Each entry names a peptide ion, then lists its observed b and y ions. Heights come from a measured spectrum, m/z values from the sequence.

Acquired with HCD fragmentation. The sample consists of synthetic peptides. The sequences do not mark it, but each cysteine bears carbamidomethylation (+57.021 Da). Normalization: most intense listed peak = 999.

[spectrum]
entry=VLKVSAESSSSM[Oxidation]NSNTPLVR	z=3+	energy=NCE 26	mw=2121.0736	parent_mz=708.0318
peak | m/e | relative abundance | Annotation
1 | 175.119 | 387 | y1
2 | 213.160 | 98 | b2
3 | 242.666 | 100 | y4^2
4 | 274.187 | 122 | y2
5 | 341.255 | 99 | b3
6 | 440.323 | 224 | b4
7 | 450.749 | 35 | y8^2
8 | 484.324 | 999 | y4
9 | 524.266 | 127 | y9^2
10 | 527.355 | 60 | b5
11 | 567.782 | 97 | y10^2
12 | 585.372 | 388 | y5
13 | 598.392 | 59 | b6
14 | 611.298 | 118 | y11^2
15 | 611.803 | 47 | b12^2
16 | 654.814 | 57 | y12^2
17 | 668.824 | 57 | b13^2
18 | 698.330 | 123 | y13^2
19 | 699.415 | 415 | y6
20 | 712.340 | 45 | b14^2
21 | 727.435 | 197 | b7
22 | 786.447 | 415 | y7
23 | 798.370 | 53 | y15^2
24 | 814.467 | 79 | b8
25 | 819.886 | 222 | b16^2
26 | 900.490 | 536 | y8
27 | 901.499 | 320 | b9
28 | 955.468 | 121 | y18^2
29 | 988.531 | 59 | b10
30 | 1047.525 | 102 | y9

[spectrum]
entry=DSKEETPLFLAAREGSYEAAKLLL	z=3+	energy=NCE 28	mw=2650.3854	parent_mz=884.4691
peak | m/e | relative abundance | Annotation
1 | 132.102 | 201 | y1
2 | 245.186 | 361 | y2
3 | 331.161 | 267 | b3
4 | 460.204 | 431 | b4
5 | 486.365 | 208 | y4
6 | 589.246 | 325 | b5
7 | 675.375 | 190 | y12^2
8 | 690.294 | 277 | b6
9 | 866.431 | 590 | b16^2
10 | 981.557 | 999 | y18^2
11 | 1012.484 | 305 | b18^2
12 | 1032.080 | 346 | y19^2
13 | 1048.003 | 289 | b19^2
14 | 1083.521 | 957 | b20^2
15 | 1096.602 | 644 | y20^2
16 | 1147.569 | 331 | b21^2
17 | 1161.123 | 536 | y21^2

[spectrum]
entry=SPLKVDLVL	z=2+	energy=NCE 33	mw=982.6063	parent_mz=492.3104
peak | m/e | relative abundance | Annotation
1 | 132.102 | 427 | y1
2 | 185.092 | 106 | b2
3 | 231.170 | 162 | y2
4 | 298.176 | 66 | b3
5 | 320.687 | 53 | b6^2
6 | 377.229 | 48 | b7^2
7 | 426.271 | 62 | b4
8 | 448.794 | 29 | y8^2
9 | 525.340 | 100 | b5
10 | 640.366 | 267 | b6
11 | 686.445 | 42 | y6
12 | 753.451 | 999 | b7
13 | 799.529 | 51 | y7
14 | 852.519 | 200 | b8

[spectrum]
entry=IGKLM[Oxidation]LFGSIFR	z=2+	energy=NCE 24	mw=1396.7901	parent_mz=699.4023
peak | m/e | relative abundance | Annotation
1 | 175.119 | 242 | y1
2 | 299.208 | 480 | b3
3 | 412.292 | 162 | b4
4 | 579.325 | 473 | y5
5 | 614.350 | 999 | y10^2
6 | 642.860 | 636 | y11^2
7 | 672.411 | 157 | b6
8 | 726.393 | 459 | y6
9 | 819.480 | 249 | b7
10 | 839.477 | 524 | y7
11 | 986.513 | 859 | y8
12 | 1099.597 | 662 | y9

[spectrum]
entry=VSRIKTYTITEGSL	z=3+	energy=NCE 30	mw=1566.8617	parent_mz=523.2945
peak | m/e | relative abundance | Annotation
1 | 132.102 | 999 | y1
2 | 187.108 | 21 | b2
3 | 219.134 | 364 | y2
4 | 276.155 | 43 | y3
5 | 343.209 | 68 | b3
6 | 405.198 | 13 | y4
7 | 424.753 | 44 | b7^2
8 | 456.293 | 76 | b4
9 | 475.277 | 83 | b8^2
10 | 506.246 | 19 | y5
11 | 531.819 | 146 | b9^2
12 | 582.343 | 129 | b10^2
13 | 584.388 | 109 | b5
14 | 619.330 | 32 | y6
15 | 646.864 | 160 | b11^2
16 | 675.375 | 406 | b12^2
17 | 685.436 | 46 | b6
18 | 718.891 | 240 | b13^2
19 | 848.499 | 45 | b7
20 | 949.547 | 38 | b8
21 | 1062.631 | 71 | b9
22 | 1163.678 | 14 | b10

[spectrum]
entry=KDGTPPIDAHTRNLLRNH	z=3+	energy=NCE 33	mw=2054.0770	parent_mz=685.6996
peak | m/e | relative abundance | Annotation
1 | 156.077 | 947 | y1
2 | 244.129 | 219 | b2
3 | 402.198 | 141 | b4
4 | 539.305 | 79 | y4
5 | 616.342 | 646 | y10^2
6 | 778.924 | 289 | y13^2
7 | 827.450 | 999 | y14^2
8 | 906.485 | 280 | y16^2
9 | 963.998 | 183 | y17^2